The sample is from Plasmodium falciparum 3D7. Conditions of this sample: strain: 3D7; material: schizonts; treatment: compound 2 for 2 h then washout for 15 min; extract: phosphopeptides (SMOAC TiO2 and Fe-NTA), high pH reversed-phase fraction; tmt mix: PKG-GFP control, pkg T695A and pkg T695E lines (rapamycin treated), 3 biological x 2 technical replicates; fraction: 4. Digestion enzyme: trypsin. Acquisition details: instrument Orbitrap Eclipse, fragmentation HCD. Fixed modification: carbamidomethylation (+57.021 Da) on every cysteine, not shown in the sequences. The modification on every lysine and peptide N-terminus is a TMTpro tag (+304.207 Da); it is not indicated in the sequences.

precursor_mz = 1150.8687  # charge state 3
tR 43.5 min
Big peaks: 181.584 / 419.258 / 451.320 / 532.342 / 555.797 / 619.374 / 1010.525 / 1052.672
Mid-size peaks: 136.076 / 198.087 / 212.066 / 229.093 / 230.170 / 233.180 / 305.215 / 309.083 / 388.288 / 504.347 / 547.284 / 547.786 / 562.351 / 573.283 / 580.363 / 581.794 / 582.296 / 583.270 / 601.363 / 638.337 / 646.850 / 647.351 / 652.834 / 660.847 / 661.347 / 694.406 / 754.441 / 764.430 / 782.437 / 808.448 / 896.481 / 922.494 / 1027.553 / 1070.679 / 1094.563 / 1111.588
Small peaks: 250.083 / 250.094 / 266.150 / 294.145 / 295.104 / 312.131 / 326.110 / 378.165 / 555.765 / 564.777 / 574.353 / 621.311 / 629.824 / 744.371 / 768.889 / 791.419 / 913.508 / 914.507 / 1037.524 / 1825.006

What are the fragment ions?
{"b1": 419.258, "y1": 451.320, "b2": 532.342, "b3": 619.374, "b6": 1010.525, "tag ion": 305.215, "y2": 580.363, "b4": 782.437, "b5": 896.481, "y3": 694.406, "a2": 504.347, "y5": 922.494, "y4": 808.448, "b4-18": 764.430, "b3-18": 601.363, "Imm-Y": 136.076, "a4": 754.441, "y2-18": 562.351, "internal NN": 229.093, "y4-17": 791.419, "y6": 1037.524}

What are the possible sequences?
1) NISYNNM(ox)NLTDENNNNNNDNNNEK: 0.90

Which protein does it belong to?
Uncharacterized protein (PF3D7_0307700, O97255), residues 1086 to 1109.

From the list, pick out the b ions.
b1, b2, b3, b4, b5 and b6.

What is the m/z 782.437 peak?
Ion b4 is the peak at m/z 782.437: the first 4 residues (NISY), charge 1+.

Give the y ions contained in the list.
y1, y2, y3, y4, y5 and y6.